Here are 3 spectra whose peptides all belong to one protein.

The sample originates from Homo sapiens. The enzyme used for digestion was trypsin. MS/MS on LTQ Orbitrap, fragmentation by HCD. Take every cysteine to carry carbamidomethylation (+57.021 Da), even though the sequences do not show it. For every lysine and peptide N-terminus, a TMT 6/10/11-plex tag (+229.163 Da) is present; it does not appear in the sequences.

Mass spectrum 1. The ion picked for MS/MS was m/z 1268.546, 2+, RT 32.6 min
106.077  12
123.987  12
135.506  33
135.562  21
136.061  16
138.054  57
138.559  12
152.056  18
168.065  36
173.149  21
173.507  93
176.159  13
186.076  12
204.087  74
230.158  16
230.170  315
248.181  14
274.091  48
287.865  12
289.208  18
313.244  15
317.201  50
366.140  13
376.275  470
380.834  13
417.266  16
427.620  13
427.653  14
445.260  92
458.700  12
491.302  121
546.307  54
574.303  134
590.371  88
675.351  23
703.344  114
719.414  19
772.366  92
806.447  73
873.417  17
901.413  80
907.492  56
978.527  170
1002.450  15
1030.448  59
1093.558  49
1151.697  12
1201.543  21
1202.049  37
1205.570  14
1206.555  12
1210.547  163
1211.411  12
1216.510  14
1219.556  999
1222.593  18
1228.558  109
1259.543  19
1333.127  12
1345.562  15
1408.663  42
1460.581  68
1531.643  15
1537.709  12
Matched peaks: y(1) +K = 376.275 | y(2) +D = 491.302 | y(3) +V = 590.371 | y(4) +E = 719.414 | y(5) +S = 806.447 | y(6) +T = 907.492 | y(7) +A = 978.527 | y(8) +D = 1093.558 | y(9) +E = 1222.593 | y(11) +GE = 1408.663 | y(12) +E = 1537.709 | b(1) +S = 317.201 | b(2) +Q = 445.260 | b(3) +E = 574.303 | b(4) +E = 703.344 | y(9)-NH3 = 1205.570 | b(5)-H3PO4 = 772.366 | b(6)-H3PO4 = 901.413 | b(7)-H3PO4 = 1030.448 | b(9)-H3PO4 = 1216.510 | b(10)-H3PO4 = 1345.562 | b(11)-H3PO4 = 1460.581 | a(1) = 289.208 | a(2) = 417.266 | a(3) = 546.307 | a(4) = 675.351 | precursor-H3PO4²⁺ = 1219.556 | precursor-H2O²⁺ = 1259.543 | cleaved tag = 230.170
Best hit: SQEES(+79.97)EEGEEDATSEVDK (99%)

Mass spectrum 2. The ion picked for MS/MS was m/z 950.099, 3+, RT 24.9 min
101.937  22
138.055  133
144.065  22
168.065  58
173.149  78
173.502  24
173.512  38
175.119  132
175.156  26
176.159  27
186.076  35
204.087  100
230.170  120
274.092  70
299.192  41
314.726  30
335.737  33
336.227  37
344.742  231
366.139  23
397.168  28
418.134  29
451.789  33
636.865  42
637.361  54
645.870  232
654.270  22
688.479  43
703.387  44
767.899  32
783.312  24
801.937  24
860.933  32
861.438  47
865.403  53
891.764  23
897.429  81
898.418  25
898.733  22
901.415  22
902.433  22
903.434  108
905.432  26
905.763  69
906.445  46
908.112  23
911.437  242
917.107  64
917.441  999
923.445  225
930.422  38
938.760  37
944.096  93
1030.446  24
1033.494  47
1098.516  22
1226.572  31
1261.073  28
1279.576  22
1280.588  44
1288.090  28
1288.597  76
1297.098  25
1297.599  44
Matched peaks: y(1) +R = 175.119 | y(3) +KR = 688.479 | y(3)²⁺ = 344.742 | y(5)²⁺ +VD = 451.789 | y(9)²⁺ = 645.870 | y(10)²⁺ +D = 703.387 | y(11)²⁺ +E = 767.899 | y(13)²⁺ +GE = 860.933 | y(16)²⁺ +SEE = 1033.494 | y(19)²⁺ +QEE = 1226.572 | b(1) +S(+79.97) = 397.168 | b(3) +QE = 654.270 | b(4) +E = 783.312 | y(3)-NH3²⁺ = 336.227 | y(9)-H2O²⁺ = 636.865 | y(9)-NH3²⁺ = 637.361 | b(6)-H3PO4 = 901.415 | b(7)-H3PO4 = 1030.446 | b(19)-H3PO4²⁺ = 1288.597 | precursor-H3PO4³⁺ = 917.441 | precursor-H2O³⁺ = 944.096 | cleaved tag = 230.170 | y(13)²⁺ 13C = 861.438
Best hit: S(+79.97)QEESEEGEEDATSEVDKRR (99%)

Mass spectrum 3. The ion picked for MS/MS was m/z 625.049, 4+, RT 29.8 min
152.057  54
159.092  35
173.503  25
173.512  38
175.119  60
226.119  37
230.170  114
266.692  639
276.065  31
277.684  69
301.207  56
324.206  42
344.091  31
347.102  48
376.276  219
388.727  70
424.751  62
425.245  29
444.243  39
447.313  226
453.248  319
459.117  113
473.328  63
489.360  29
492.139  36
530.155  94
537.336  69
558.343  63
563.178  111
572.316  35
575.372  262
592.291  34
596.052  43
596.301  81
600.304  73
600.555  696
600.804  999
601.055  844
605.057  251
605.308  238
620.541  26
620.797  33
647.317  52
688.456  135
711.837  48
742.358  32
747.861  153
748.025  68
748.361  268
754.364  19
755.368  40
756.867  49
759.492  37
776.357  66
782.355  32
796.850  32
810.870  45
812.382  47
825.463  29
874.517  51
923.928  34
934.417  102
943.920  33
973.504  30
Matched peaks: y(1) +R = 175.119 | y(2)²⁺ +K = 266.692 | y(3)²⁺ +D = 324.206 | y(4)²⁺ +E = 388.727 | y(5)²⁺ +E = 453.248 | y(8)²⁺ +SWD = 647.317 | y(9)²⁺ +E = 711.837 | y(10)²⁺ +E = 776.357 | b(1) +A = 301.207 | b(3)²⁺ +PR = 277.684 | b(11)²⁺ = 796.850 | y(5)-H2O²⁺ = 444.243 | y(11)-H3PO4²⁺ = 810.870 | b(3)-NH3 = 537.336 | b(6)-H3PO4²⁺ = 424.751 | b(11)-H3PO4²⁺ = 747.861 | b(12)-H3PO4²⁺ = 812.382 | b(14)-H3PO4²⁺ = 934.417 | precursor-H3PO4⁴⁺ = 600.555 | precursor-H2O⁴⁺ = 620.541 | precursor-NH3⁴⁺ = 620.797 | imm(W) = 159.092 | cleaved tag = 230.170 | precursor-H3PO4⁴⁺ 13C = 600.804 | precursor-H3PO4⁴⁺ 13C2 = 601.055 | b(11)-H3PO4²⁺ 13C = 748.361
Best hit: APRPQS(+79.97)EESWDEEDKR (99%)

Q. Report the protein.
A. Secretogranin-1 (CHGB, P05060).

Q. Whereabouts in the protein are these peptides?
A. SQEESEEGEEDATSEVDK (259-276), SQEESEEGEEDATSEVDKRR (259-278), APRPQSEESWDEEDKR (372-387).

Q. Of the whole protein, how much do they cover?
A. The peptides include 36 of the 677 residues of the protein (5%).